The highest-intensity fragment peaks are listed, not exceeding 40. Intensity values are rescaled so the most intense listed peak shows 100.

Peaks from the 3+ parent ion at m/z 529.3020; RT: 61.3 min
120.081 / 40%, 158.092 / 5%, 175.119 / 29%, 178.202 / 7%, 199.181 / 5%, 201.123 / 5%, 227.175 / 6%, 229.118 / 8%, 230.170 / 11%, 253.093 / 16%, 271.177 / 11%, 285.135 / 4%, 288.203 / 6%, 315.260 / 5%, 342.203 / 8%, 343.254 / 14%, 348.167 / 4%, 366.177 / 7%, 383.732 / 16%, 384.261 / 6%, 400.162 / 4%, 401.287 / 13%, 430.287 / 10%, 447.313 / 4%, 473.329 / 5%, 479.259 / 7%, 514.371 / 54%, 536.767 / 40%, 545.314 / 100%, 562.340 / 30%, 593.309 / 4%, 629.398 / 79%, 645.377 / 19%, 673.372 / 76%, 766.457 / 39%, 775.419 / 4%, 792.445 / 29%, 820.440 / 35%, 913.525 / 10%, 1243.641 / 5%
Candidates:
#1 (tmt)-LSDQFHDILIR (prob. 99%)
Elemental formula: C69[13C]4H117N18[15N]O20 | Calculated monoisotopic mass: 1584.8827 Da | Error: +0.9 ppm | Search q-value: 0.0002 | Protein: Programmed cell death protein 6 (Pdcd6, P12815) | Position in protein: 126-136 | Taxon: Mus musculus
Labelled peaks: 175.119 -> y1, 288.203 -> y2, 401.287 -> y3, 514.371 -> y4, 629.398 -> y5, 766.457 -> y6, 383.732 -> y6(2+), 913.525 -> y7, 1243.641 -> y10, 343.254 -> b1, 430.287 -> b2, 545.314 -> b3, 673.372 -> b4, 820.440 -> b5, 536.767 -> b7(2+), 593.309 -> b8(2+), 158.092 -> y1-NH3, 271.177 -> y2-NH3, 384.261 -> y3-NH3, 315.260 -> a1, 645.377 -> a4, 792.445 -> a5, 199.181 -> internal IL-CO, 201.123 -> internal DI-CO, 227.175 -> internal IL, 229.118 -> internal DI, 253.093 -> internal HD, 285.135 -> internal FH, 342.203 -> internal DIL, 366.177 -> internal HDI, 400.162 -> internal FHD, 479.259 -> internal HDIL, 120.081 -> imm. F, 230.170 -> cleaved tag

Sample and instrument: The sample was taken from Mus musculus. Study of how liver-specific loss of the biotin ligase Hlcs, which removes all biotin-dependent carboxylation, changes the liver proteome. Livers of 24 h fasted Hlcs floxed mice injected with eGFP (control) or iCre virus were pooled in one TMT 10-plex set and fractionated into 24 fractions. Peptides were produced with trypsin as the protease. Spectra were recorded on Orbitrap Fusion Lumos using HCD fragmentation.